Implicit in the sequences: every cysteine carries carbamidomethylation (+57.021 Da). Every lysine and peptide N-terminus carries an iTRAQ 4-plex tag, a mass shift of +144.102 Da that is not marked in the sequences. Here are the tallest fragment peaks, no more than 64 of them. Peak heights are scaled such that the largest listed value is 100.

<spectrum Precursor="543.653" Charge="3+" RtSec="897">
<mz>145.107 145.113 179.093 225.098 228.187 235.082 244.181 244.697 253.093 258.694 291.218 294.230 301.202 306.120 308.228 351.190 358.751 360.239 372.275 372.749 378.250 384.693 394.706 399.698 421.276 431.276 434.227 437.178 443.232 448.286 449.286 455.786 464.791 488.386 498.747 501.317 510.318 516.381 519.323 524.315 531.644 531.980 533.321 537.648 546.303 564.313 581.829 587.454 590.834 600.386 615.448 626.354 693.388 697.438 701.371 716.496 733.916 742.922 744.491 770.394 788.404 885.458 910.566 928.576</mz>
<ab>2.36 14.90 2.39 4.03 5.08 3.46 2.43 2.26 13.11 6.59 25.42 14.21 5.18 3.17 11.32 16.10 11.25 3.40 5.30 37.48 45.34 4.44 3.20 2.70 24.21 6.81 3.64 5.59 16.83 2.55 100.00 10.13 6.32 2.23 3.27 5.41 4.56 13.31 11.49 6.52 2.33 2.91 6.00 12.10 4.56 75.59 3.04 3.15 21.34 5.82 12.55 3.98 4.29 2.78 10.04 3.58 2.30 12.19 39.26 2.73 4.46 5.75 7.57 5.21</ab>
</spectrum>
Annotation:
mz,ion
225.10,internal SH
244.18,b1
253.09,internal HD
258.69,b2++
291.22,y1
308.23,b3++
351.19,y5++
360.24,y2-H2O
372.28,internal KV
372.75,b4++
378.25,y2
394.71,y6++
421.28,b5++
431.28,y3-H2O
434.23,y7-H2O++
437.18,internal PSHD
443.23,y7++
449.29,y3
455.79,b6-H2O++
464.79,b6++
488.39,a2
498.75,y8-H2O++
501.32,internal KVE
516.38,b2
524.32,b7-H2O++
533.32,b7++
537.65,prec-H2O+++
546.30,y4-H2O
564.31,y4
581.83,b8-H2O++
587.45,a3
590.83,b8++
615.45,b3
626.35,b9++
693.39,y10++
701.37,y5
716.50,a4
744.49,b4
770.39,y6-H2O
788.40,y6
885.46,y7
910.57,b6-H2O
928.58,b6
Call: VKVEPSHDASK (prob. 99%)
Theoretical neutral mass: 1627.9259 Da
Intensity explained: 84%
Bonds covered: 10 of 10
Protein match: Filamin-A (FLNA, P21333)
Precursor neutral mass: 1627.937 Da
Residues whose order the peaks leave open: none

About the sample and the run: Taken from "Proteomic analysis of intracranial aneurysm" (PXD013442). Sample origin: Homo sapiens. Experimental condition: material: brain vessel tissue; groups in itraq mix: control and three intracranial aneurysm subgroups (pooled). Digestion protease: trypsin. The measurements used LTQ Orbitrap as the mass spectrometer and HCD for fragmentation.